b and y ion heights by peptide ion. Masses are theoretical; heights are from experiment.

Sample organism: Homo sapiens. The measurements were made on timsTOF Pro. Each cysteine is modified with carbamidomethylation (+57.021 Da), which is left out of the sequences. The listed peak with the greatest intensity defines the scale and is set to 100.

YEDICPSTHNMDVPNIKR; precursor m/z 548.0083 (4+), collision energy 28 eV
293.113 : 29 = b2
314.200 : 90 = y5^2
408.140 : 13 = b3
416.298 : 59 = y3
530.341 : 37 = y4
612.319 : 13 = y10^2
627.394 : 43 = y5
726.462 : 54 = y6
754.886 : 56 = y13^2
834.901 : 100 = y14^2
841.489 : 49 = y7
887.364 : 53 = b15^2
1086.572 : 33 = y9
1223.631 : 42 = y10

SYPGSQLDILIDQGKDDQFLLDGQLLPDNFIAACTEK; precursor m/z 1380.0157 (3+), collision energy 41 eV
537.234 : 10 = y4
1187.631 : 14 = b11
1231.608 : 18 = b22^2
1265.583 : 7 = y11
1302.658 : 3 = b12
1324.148 : 13 = b24^2
1378.667 : 19 = y12
1380.690 : 100 = b25^2
1437.232 : 18 = b26^2

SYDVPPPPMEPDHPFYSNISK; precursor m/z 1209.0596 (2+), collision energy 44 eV
366.130 : 33 = b3
465.198 : 44 = b4
562.251 : 38 = b5
955.488 : 100 = y8
984.450 : 85 = b9
1210.545 : 48 = b11
1304.627 : 59 = y11
1325.572 : 61 = b12

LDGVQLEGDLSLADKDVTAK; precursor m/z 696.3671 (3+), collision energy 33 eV
388.711 : 61 = y7^2
418.266 : 26 = y4
524.288 : 90 = y10^2
533.293 : 69 = y5
776.415 : 100 = y7
835.418 : 51 = b16^2
847.452 : 48 = y8
884.952 : 54 = b17^2
927.442 : 65 = b9
929.991 : 15 = y18^2
935.476 : 70 = b18^2
960.536 : 64 = y9
987.505 : 44 = y19^2
1040.526 : 36 = b10
1127.558 : 30 = b11
1240.642 : 92 = b12

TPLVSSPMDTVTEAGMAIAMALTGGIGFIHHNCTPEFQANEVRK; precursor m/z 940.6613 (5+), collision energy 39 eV
402.282 : 25 = y3
411.260 : 17 = b4
498.292 : 9 = b5
585.324 : 46 = b6
609.317 : 100 = y10^2
659.841 : 21 = y11^2
682.377 : 22 = b7
716.405 : 43 = y6
796.878 : 10 = y13^2
813.417 : 15 = b8
865.407 : 45 = y14^2
928.444 : 38 = b9
933.937 : 49 = y15^2
990.479 : 85 = y16^2
991.532 : 50 = y8
1029.492 : 34 = b10
1092.524 : 31 = y18^2
1128.561 : 25 = b11
1177.577 : 8 = y20^2
1206.087 : 41 = y21^2
1229.608 : 8 = b12
1256.611 : 36 = y22^2
1313.153 : 40 = y23^2
1348.672 : 15 = y24^2
1358.651 : 8 = b13
1429.688 : 19 = b14
1449.711 : 27 = y26^2
1486.709 : 42 = b15
1506.253 : 34 = y27^2
1617.750 : 44 = b16
1688.787 : 8 = b17

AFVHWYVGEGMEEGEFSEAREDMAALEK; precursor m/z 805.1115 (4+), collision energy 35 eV
276.155 : 47 = y2
531.314 : 65 = y5
573.772 : 71 = b10^2
662.354 : 50 = y6
675.322 : 81 = y12^2
748.856 : 51 = y13^2
804.383 : 90 = b6
841.888 : 60 = y15^2
903.451 : 59 = b7
906.409 : 100 = y16^2
906.424 : 59 = y8
960.473 : 51 = b8
970.931 : 71 = y17^2
1064.962 : 68 = y19^2
1089.515 : 13 = b9
1146.537 : 19 = b10
1262.604 : 41 = y11
1382.099 : 62 = y24^2

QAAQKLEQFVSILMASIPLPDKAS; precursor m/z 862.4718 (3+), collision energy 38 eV
271.140 : 42 = b3
305.182 : 44 = y3
399.199 : 44 = b4
420.209 : 20 = y4
517.262 : 100 = y5
522.777 : 29 = b9^2
527.294 : 27 = b5
565.300 : 50 = y11^2
572.311 : 48 = b10^2
615.828 : 86 = b11^2
630.346 : 35 = y6
640.378 : 31 = b6
672.370 : 42 = b12^2
678.384 : 28 = y13^2
727.398 : 83 = y7
728.912 : 28 = b13^2
769.420 : 16 = b7
794.432 : 23 = b14^2
829.950 : 34 = b15^2
840.483 : 26 = y8
873.466 : 30 = b16^2
897.479 : 40 = b8
927.515 : 28 = y9
930.008 : 51 = b17^2
978.535 : 36 = b18^2
998.552 : 30 = y10
1035.077 : 8 = b19^2
1044.547 : 28 = b9
1129.592 : 33 = y11
1143.616 : 14 = b10
1158.138 : 14 = y21^2
1230.648 : 6 = b11
1242.676 : 27 = y12
1343.732 : 14 = b12
1355.760 : 7 = y13
1442.792 : 15 = y14
1456.816 : 7 = b13
1541.861 : 31 = y15